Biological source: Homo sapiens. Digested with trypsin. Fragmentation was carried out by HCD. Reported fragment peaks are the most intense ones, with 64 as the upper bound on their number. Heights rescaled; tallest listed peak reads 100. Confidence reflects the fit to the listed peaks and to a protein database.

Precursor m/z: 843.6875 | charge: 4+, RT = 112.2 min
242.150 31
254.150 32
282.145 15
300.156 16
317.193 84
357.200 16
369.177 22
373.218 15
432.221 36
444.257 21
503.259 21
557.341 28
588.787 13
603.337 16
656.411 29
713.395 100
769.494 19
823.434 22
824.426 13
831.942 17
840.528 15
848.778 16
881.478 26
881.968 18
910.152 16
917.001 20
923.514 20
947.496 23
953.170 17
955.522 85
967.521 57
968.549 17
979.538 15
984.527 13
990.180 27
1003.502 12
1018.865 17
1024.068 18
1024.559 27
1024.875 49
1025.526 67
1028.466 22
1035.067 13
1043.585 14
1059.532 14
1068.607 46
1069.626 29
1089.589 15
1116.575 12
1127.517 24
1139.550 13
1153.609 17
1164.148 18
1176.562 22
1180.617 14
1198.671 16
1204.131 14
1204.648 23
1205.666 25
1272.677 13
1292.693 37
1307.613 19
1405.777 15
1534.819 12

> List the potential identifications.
{"EGISQEALHTQMLTAVQEISHLIEPLAN[+0.9840]AAR": "confident, 99%"}

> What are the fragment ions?
713.395 y7, 955.522 y9, 317.193 y3, 967.521 y18 2+, 1024.875 y28 3+, 1068.607 y10, 1292.693 y12, 432.221 y4, 881.478 y16 2+, 1205.666 y11, 823.434 y15-NH3 2+, 1176.562 b11-H2O, 369.177 b4-H2O, 503.259 y5, 917.001 y17 2+, 1307.613 b12-H2O, 1024.068 y19 2+, 953.170 y26 3+, 1153.609 y21 2+, 831.942 y15 2+, 603.337 y11 2+, 910.152 y25 3+, 357.200 y7 2+, 300.156 b3, 848.778 y23 3+, 282.145 b3-H2O, 1089.589 y20 2+, 1405.777 y13, 1204.131 y22 2+, 824.426 y8-H2O, 588.787 b11-H2O 2+, 1272.677 y23 2+, 1534.819 y14

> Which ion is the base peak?
The m/z 713.395 peak is y7, meaning the last 7 residues (PLANAAR), charge 1+.

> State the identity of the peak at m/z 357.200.
m/z 357.200 corresponds to y7 2+, i.e. the last 7 residues (PLANAAR), charge 2+.

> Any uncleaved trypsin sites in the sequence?
The peptide contains none.

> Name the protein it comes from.
Talin-1 (TLN1, Q9Y490), residues 1691 to 1721.